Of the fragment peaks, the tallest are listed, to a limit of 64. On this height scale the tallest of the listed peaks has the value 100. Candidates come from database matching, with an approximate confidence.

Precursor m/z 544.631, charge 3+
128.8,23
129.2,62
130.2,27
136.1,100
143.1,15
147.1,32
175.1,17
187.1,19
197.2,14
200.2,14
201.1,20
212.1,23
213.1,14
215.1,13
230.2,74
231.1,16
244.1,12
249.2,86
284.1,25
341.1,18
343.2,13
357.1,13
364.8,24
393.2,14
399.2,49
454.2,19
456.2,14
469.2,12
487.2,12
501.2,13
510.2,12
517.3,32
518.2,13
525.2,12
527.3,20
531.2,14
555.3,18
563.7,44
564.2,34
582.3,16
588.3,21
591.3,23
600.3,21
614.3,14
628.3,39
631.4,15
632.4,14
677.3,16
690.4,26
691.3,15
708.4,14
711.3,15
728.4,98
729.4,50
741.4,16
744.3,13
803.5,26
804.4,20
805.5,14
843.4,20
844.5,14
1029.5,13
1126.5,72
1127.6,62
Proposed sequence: YITKPWDPNELKK [99%]
Modified residues: none; Molecular formula: C77H118N18O21; Theoretical neutral mass: 1630.8719 Da; Intensity explained: 46%; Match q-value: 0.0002; Source protein: Putative GAF sensor protein (Tery_3971, Q10XM8); Species: Trichodesmium erythraeum; Neutral mass: 1630.871 Da; Order not shown by the fragments: Y1-T3, E10-K12
Peak labels:
128.8,23 <n/a>
129.2,62 <y1-H2O>
130.2,27 <n/a>
136.1,100 <imm Y>
143.1,15 <n/a>
147.1,32 <y1>
175.1,17 <n/a>
187.1,19 <n/a>
197.2,14 <n/a>
200.2,14 <n/a>
201.1,20 <n/a>
212.1,23 <n/a>
213.1,14 <n/a>
215.1,13 <n/a>
230.2,74 <n/a>
231.1,16 <n/a>
244.1,12 <n/a>
249.2,86 <a2>
284.1,25 <n/a>
341.1,18 <n/a>
343.2,13 <n/a>
357.1,13 <n/a>
364.8,24 <y6^2>
393.2,14 <n/a>
399.2,49 <n/a>
454.2,19 <n/a>
456.2,14 <n/a>
469.2,12 <n/a>
487.2,12 <n/a>
501.2,13 <b8^2>
510.2,12 <n/a>
517.3,32 <y4>
518.2,13 <y4 isotope>
525.2,12 <n/a>
527.3,20 <n/a>
531.2,14 <n/a>
555.3,18 <n/a>
563.7,44 <y9^2>
564.2,34 <n/a>
582.3,16 <n/a>
588.3,21 <n/a>
591.3,23 <n/a>
600.3,21 <n/a>
614.3,14 <n/a>
628.3,39 <y10^2>
631.4,15 <y5>
632.4,14 <n/a>
677.3,16 <n/a>
690.4,26 <n/a>
691.3,15 <n/a>
708.4,14 <n/a>
711.3,15 <n/a>
728.4,98 <y6>
729.4,50 <y6 isotope>
741.4,16 <n/a>
744.3,13 <n/a>
803.5,26 <n/a>
804.4,20 <n/a>
805.5,14 <n/a>
843.4,20 <y7>
844.5,14 <n/a>
1029.5,13 <y8>
1126.5,72 <y9>
1127.6,62 <y9 isotope>

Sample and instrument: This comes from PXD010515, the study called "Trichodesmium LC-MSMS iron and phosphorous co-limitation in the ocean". The sample is from Trichodesmium erythraeum IMS101. The proteins underwent trypsin digestion. Tandem mass spectra were obtained on Orbitrap Fusion. Fragment tolerance: 0.5 m/z.